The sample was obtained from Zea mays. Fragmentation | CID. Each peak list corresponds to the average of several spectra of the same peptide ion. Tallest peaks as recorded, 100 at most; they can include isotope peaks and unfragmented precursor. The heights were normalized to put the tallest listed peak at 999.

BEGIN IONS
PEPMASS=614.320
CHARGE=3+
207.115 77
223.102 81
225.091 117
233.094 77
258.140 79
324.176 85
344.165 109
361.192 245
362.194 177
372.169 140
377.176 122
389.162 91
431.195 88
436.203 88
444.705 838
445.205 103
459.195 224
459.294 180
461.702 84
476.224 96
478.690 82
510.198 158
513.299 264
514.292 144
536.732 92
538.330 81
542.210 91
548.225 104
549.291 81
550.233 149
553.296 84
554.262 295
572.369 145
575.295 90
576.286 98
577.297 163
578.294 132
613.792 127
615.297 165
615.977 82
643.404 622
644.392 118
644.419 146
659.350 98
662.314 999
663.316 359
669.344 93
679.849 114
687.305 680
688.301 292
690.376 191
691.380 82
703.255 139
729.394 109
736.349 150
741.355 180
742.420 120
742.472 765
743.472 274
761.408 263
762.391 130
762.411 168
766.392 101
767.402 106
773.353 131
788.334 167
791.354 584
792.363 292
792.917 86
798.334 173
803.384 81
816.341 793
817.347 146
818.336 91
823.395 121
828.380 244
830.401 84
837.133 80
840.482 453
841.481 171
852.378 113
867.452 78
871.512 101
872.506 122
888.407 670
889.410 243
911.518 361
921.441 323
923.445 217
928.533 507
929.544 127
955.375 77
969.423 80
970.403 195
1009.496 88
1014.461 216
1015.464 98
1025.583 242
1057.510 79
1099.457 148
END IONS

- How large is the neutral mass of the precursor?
  1839.938 Da, which is the difference m/z − 1.00728 multiplied by 3.

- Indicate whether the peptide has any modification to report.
  None to report.

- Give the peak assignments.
  y4 459.29, y5 +I 572.37, y6 +A 643.40, y7 +V 742.47, y8 +E 871.51, y9 +G 928.53, y10 +P 1025.58, y10^2 513.30, b2 +SH 225.09, b3 +F 372.17, b4 +S 459.20, b6 +ID 687.31, b7 +E 816.34, b9 +PG 970.40, b10 +E 1099.46, b10^2 550.23, b15^2 791.35, y9-17 911.52, b5-18 554.26, b7-18 798.33, a4 431.20, y6 M+1 644.42, b6 M+1 688.30, y7 M+1 743.47, b7 M+1 817.35, b7 M+2 818.34, y9 M+1 929.54

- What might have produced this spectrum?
  SHFSIDEPGEVAIQALK (confidence 99%)

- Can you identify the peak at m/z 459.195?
  Peak m/z 459.195 -> b4: the first 4 residues (SHFS), charge 1+.

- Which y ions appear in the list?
  y4, y5, y6, y7, y8, y9 and y10.